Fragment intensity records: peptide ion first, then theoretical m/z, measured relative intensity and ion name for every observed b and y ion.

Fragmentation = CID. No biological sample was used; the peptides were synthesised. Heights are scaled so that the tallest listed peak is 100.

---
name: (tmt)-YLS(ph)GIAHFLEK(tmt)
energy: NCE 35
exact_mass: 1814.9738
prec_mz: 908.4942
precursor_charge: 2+
mz: [1440.7125, 1423.7548, 1311.6700, 1310.6708, 1198.5859, 1143.6724, 1086.6509, 1051.5175, 973.5668, 914.4586, 902.5297, 843.4215, 765.4708, 730.3374, 720.8599, 673.3160, 655.8390, 618.4024, 599.7966, 526.2624, 506.3176, 505.3183, 487.2870, 393.2336, 376.2757]
relInt: [18, 4, 13, 9, 9, 100, 8, 15, 67, 4, 5, 54, 46, 3, 14, 7, 1, 31, 3, 1, 35, 24, 5, 23, 32]
label: ["b(10)", "y(10)", "b(9)", "y(9)", "b(8)", "y(8)", "y(7)", "b(7)", "y(6)", "b(6)", "y(5)", "b(5)", "y(4)", "b(4)", "b(10)^2", "b(3)", "y(9)^2", "y(3)", "b(8)^2", "b(7)^2", "b(2)", "y(2)", "y(6)^2", "b(1)", "y(1)"]

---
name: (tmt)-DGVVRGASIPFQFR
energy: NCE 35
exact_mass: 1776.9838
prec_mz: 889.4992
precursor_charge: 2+
mz: [1603.8794, 1084.6312, 1022.5418, 807.4512, 802.4434, 756.4565, 728.9091, 717.4042, 694.3671, 639.3593, 600.3555, 501.2870, 345.1971]
relInt: [2, 4, 7, 2, 5, 6, 4, 100, 6, 1, 1, 1, 1]
label: ["b(13)", "b(9)", "y(9)", "y(6)", "b(13)^2", "b(5)", "b(12)^2", "y(13)^2", "y(5)", "y(11)^2", "b(4)", "b(3)", "b(1)"]

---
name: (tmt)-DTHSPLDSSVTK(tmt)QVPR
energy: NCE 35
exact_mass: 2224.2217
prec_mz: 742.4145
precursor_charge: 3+
mz: [1555.9005, 1345.7637, 1230.7367, 1143.7047, 1056.6727, 1026.0623, 995.4995, 977.5359, 957.6043, 941.0232, 928.0017, 890.4994, 880.4726, 863.9724, 856.5566, 821.9699, 778.4539, 767.3885, 729.9275, 685.3435, 673.3855, 670.3358, 634.8196, 615.8720, 585.2855, 583.3038, 572.3560, 541.7694, 528.8400, 499.2987, 498.2534, 479.3058, 446.2448, 440.7399, 428.7820, 384.1979, 371.2401, 345.1971, 335.6715, 272.1717]
relInt: [2, 2, 7, 1, 1, 14, 36, 12, 6, 28, 9, 11, 3, 6, 2, 19, 13, 1, 15, 4, 4, 12, 4, 100, 5, 8, 4, 2, 4, 2, 4, 4, 5, 5, 1, 2, 1, 8, 4, 4]
label: ["y(12)", "y(10)", "y(9)", "y(8)", "y(7)", "b(15)^2", "b(7)", "b(14)^2", "y(6)", "y(15)^2", "b(13)^2", "y(14)^2", "b(6)", "b(12)^2", "y(5)", "y(13)^2", "y(12)^2", "b(5)", "y(11)^2", "b(11)^2", "y(10)^2", "b(4)", "b(10)^2", "y(9)^2", "b(9)^2", "b(3)", "y(8)^2", "b(8)^2", "y(7)^2", "y(4)", "b(7)^2", "y(6)^2", "b(2)", "b(6)^2", "y(5)^2", "b(5)^2", "y(3)", "b(1)", "b(4)^2", "y(2)"]

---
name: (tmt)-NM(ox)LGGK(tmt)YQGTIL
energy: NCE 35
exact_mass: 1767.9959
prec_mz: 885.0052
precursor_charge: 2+
mz: [1425.7974, 1366.7554, 1278.7620, 1238.6968, 1165.6779, 1108.6564, 1075.6334, 1051.6349, 819.4579, 762.9159, 718.3755, 713.4023, 712.3920, 694.3770, 683.8813, 661.3541, 619.8520, 604.3326, 538.3204, 531.3137, 491.2485, 344.2131]
relInt: [2, 1, 5, 4, 15, 2, 3, 1, 100, 61, 4, 3, 8, 2, 31, 4, 7, 5, 5, 1, 4, 5]
label: ["y(11)", "b(8)", "y(10)", "b(7)", "y(9)", "y(8)", "b(6)", "y(7)", "b(11)^2", "b(10)^2", "b(5)", "y(11)^2", "b(9)^2", "y(6)", "b(8)^2", "b(4)", "b(7)^2", "b(3)", "b(6)^2", "y(5)", "b(2)", "b(1)"]

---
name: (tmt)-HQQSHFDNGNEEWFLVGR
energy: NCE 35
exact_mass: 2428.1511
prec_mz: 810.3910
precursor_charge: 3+
mz: [1582.7285, 1435.6600, 1320.6332, 1280.5969, 1223.5754, 1206.5902, 1149.5687, 1128.0270, 1109.5326, 1099.5162, 1049.9821, 1035.5258, 1031.9719, 994.5056, 993.4401, 967.9426, 919.9058, 906.4832, 903.9133, 860.3973, 847.4372, 826.8661, 791.8679, 777.4406, 762.3449, 718.3337, 710.3783, 697.8236, 660.8202, 640.8021, 623.3463, 612.2914, 603.7988, 591.3613, 575.2880, 555.2699, 518.2665, 497.7564, 495.2877, 453.7452, 444.2929, 424.2223, 367.2291, 355.6928, 331.2088, 312.1768, 248.1475, 232.1404]
relInt: [18, 38, 32, 2, 5, 35, 25, 20, 30, 45, 62, 43, 10, 38, 60, 10, 40, 67, 10, 40, 45, 45, 32, 100, 43, 10, 67, 55, 18, 38, 58, 58, 20, 60, 10, 100, 5, 27, 27, 5, 27, 45, 22, 5, 18, 5, 10, 8]
label: ["y(13)", "y(12)", "y(11)", "b(9)", "b(8)", "y(10)", "y(9)", "b(17)^2", "b(7)", "b(16)^2", "b(15)^2", "y(8)", "y(17)^2", "b(6)", "b(14)^2", "y(16)^2", "b(13)^2", "y(7)", "y(15)^2", "y(14)^2", "b(5)", "b(12)^2", "y(13)^2", "y(6)", "b(11)^2", "y(12)^2", "b(4)", "b(10)^2", "y(11)^2", "b(9)^2", "b(3)", "b(8)^2", "y(10)^2", "y(5)", "y(9)^2", "b(7)^2", "y(8)^2", "b(6)^2", "b(2)", "y(7)^2", "y(4)", "b(5)^2", "b(1)", "b(4)^2", "y(3)", "b(3)^2", "b(2)^2", "y(2)"]

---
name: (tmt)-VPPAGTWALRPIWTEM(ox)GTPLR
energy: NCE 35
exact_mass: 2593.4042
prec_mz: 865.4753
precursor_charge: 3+
mz: [1316.6667, 1219.6140, 1133.5938, 1105.5851, 1085.0673, 953.0328, 837.9877, 639.8796, 329.2386]
relInt: [3, 6, 100, 3, 3, 6, 6, 6, 17]
label: ["y(11)", "y(10)", "y(20)^2", "b(18)^2", "y(19)^2", "b(15)^2", "b(13)^2", "b(10)^2", "b(1)"]

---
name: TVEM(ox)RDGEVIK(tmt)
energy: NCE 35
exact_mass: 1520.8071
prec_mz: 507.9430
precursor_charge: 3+
mz: [1033.4619, 934.3935, 805.3509, 774.4922, 748.3294, 717.4708, 710.8870, 661.3528, 633.3025, 596.8315, 588.4282, 573.7766, 523.3138, 517.2346, 489.3598, 477.2014, 467.7004, 445.2632, 403.1791, 387.7498, 376.2757, 374.6683, 359.2390, 330.1660, 317.1549, 294.7177, 245.1835, 201.1234]
relInt: [4, 10, 4, 8, 12, 3, 3, 100, 6, 12, 17, 33, 4, 38, 78, 26, 26, 7, 6, 17, 65, 29, 4, 3, 1, 8, 4, 11]
label: ["b(9)", "b(8)", "b(7)", "y(5)", "b(6)", "y(4)", "y(10)^2", "y(9)^2", "b(5)", "y(8)^2", "y(3)", "b(10)^2", "y(7)^2", "b(9)^2", "y(2)", "b(4)", "b(8)^2", "y(6)^2", "b(7)^2", "y(5)^2", "y(1)", "b(6)^2", "y(4)^2", "b(3)", "b(5)^2", "y(3)^2", "y(2)^2", "b(2)"]

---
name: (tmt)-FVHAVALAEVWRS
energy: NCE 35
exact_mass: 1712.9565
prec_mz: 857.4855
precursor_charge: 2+
mz: [1337.7324, 1266.7407, 1238.6641, 1167.6724, 1101.6051, 1038.6298, 1030.5680, 967.5927, 931.4996, 804.9642, 783.4715, 747.3784, 726.9137, 684.4031, 676.3413, 669.3699, 633.8740, 619.8356, 613.3660, 584.3398, 547.2987, 519.8185, 484.3000, 476.3070, 448.2303, 427.7579, 377.2386]
relInt: [19, 8, 56, 19, 44, 11, 33, 17, 39, 100, 53, 19, 6, 42, 8, 8, 6, 6, 39, 22, 28, 8, 14, 50, 14, 19, 36]
label: ["y(12)", "b(10)", "y(11)", "b(9)", "y(10)", "b(8)", "y(9)", "b(7)", "y(8)", "b(12)^2", "b(5)", "y(6)", "b(11)^2", "b(4)", "y(5)", "y(12)^2", "b(10)^2", "y(11)^2", "b(3)", "b(9)^2", "y(4)", "b(8)^2", "b(7)^2", "b(2)", "y(3)", "b(6)^2", "b(1)"]

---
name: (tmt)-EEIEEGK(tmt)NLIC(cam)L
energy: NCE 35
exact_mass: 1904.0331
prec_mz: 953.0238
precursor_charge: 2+
mz: [1546.8348, 1500.8311, 1417.7922, 1387.7469, 1304.7081, 1273.7040, 1175.6655, 1046.6229, 989.6015, 916.4461, 887.4765, 859.4246, 807.4612, 773.9210, 750.9191, 730.3821, 694.3771, 652.8577, 637.3557, 601.3395, 488.2554, 405.2166, 359.2128]
relInt: [9, 8, 17, 5, 23, 8, 34, 53, 9, 12, 100, 42, 2, 3, 33, 41, 48, 3, 12, 16, 23, 2, 8]
label: ["y(11)", "b(9)", "y(10)", "b(8)", "y(9)", "b(7)", "y(8)", "y(7)", "y(6)", "b(6)", "b(11)^2", "b(5)", "b(10)^2", "y(11)^2", "b(9)^2", "b(4)", "b(8)^2", "y(9)^2", "b(7)^2", "b(3)", "b(2)", "y(3)", "b(1)"]